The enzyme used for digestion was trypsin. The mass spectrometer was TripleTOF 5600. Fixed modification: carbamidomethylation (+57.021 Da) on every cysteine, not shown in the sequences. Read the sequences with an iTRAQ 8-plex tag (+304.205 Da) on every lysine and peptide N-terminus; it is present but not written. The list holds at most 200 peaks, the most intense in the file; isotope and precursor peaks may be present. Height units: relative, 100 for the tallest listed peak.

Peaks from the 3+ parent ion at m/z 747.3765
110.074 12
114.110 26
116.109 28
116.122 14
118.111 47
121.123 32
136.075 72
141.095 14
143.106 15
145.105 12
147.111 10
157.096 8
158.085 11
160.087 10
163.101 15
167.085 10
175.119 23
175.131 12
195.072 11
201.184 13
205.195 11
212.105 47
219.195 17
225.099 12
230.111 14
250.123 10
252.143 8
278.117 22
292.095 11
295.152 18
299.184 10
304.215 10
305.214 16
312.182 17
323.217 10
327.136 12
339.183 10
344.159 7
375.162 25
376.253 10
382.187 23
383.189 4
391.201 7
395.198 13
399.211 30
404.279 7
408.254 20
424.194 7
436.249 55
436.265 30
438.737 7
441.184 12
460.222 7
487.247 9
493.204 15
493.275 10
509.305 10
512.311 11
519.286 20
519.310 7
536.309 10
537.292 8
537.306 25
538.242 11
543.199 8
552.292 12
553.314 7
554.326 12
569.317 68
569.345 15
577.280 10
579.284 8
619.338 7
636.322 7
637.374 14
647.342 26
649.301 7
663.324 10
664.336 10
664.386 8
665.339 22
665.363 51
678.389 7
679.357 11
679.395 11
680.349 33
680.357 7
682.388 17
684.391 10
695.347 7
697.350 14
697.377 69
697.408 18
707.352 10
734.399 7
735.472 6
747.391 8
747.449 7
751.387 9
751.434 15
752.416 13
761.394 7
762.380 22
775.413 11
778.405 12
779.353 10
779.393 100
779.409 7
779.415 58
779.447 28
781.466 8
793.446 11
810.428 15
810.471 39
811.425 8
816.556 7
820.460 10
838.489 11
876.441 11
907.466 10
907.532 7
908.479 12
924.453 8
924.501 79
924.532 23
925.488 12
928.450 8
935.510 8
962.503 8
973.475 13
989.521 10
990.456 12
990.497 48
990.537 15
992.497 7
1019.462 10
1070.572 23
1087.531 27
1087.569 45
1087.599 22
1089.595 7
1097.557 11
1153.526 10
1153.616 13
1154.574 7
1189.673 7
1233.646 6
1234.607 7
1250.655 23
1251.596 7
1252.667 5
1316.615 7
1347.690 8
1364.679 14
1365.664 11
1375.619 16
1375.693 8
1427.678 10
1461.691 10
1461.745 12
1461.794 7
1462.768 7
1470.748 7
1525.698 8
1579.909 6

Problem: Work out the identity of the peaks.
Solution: 779.393 -> b4; 924.501 -> y8; 136.075 -> Y immonium; 697.377 -> y6; 569.317 -> y5; 436.249 -> b1; 665.363 -> b3; 990.497 -> b6; 118.111 -> reporter; 212.105 -> int NP; 1087.569 -> y9; 810.471 -> y7; 680.349 -> y6-NH3; 121.123 -> reporter; 399.211 -> y3; 116.109 -> reporter; 647.342 -> b3-H2O; 114.110 -> reporter; 537.306 -> b2; 1250.655 -> y10; 175.119 -> y1; 382.187 -> y3-NH3; 762.380 -> b4-NH3; 278.117 -> int NY; 519.286 -> b2-H2O; 408.254 -> a1; 295.152 -> y2-NH3; 312.182 -> y2; 305.214 -> cleaved tag; 116.122 -> reporter; 637.374 -> a3; 1364.679 -> y11; 973.475 -> b6-NH3; 110.074 -> H immonium; 225.099 -> int SH; 327.136 -> int YY; 552.292 -> y5-NH3; 1461.745 -> y12; 679.357 -> y6-H2O; 793.446 -> y7-NH3; 876.441 -> b5; 509.305 -> a2; 907.466 -> y8-NH3; 962.503 -> a6; 680.357 -> y6-H2O+i; 761.394 -> b4-H2O; 391.201 -> int YNL; 344.159 -> int TQN; 1316.615 -> b8; 383.189 -> y3-NH3+i

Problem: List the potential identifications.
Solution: MTQNPNYYNLQGISHR
ID confidence: very strong
Also possible: none

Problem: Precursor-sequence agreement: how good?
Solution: Referenced to the computed m/z of 747.3776, the error is -1.5 ppm.

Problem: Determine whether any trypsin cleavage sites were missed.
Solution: None.